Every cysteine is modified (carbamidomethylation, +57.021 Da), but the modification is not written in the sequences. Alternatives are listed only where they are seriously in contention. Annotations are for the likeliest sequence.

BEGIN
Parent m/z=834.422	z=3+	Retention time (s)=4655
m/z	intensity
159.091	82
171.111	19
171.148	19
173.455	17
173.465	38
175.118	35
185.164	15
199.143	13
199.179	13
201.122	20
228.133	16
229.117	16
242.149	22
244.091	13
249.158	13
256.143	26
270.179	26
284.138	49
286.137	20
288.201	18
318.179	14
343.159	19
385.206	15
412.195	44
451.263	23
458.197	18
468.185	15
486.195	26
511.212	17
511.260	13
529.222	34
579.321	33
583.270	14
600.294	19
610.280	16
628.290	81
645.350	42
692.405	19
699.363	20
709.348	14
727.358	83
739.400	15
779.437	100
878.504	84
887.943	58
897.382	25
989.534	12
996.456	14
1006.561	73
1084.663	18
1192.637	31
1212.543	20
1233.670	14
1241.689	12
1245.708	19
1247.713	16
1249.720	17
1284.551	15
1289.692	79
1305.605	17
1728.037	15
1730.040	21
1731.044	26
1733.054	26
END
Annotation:
y1: 175.118
y2: 288.201
y3: 451.263
y4: 579.321
y5: 692.405
y6: 779.437
y7: 878.504
y8: 1006.561
y9: 1192.637
y10: 1289.692
y10(2+): 645.350
y14(2+): 887.943
b2: 199.143
b7: 628.290
b8: 727.358
b12: 1212.543
y8-17: 989.534
b7-18: 610.280
b8-18: 709.348
a2: 171.148
a7: 600.294
a8: 699.363
AV internal: 171.111
SL internal: 201.122
QV internal: 228.133
LQ internal: 242.149
GGE internal: 244.091
WP-28 internal: 256.143
WP internal: 284.138
DAV internal: 286.137
VGGE internal: 343.159
PWQ internal: 412.195
PN(+0.98)SW internal: 486.195
PWQV internal: 511.260
Imm-W: 159.091
Candidate sequences:
#1 VVGGEDAVPN(+0.98)SWPWQVSLQYLR (highly likely)
Modifications: deamidation on N10; Share of listed intensity explained: 70%; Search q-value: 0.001

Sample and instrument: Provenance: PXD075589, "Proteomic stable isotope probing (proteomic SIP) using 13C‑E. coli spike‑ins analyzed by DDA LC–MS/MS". Protease: trypsin. Run on Orbitrap Fusion, fragmented with HCD.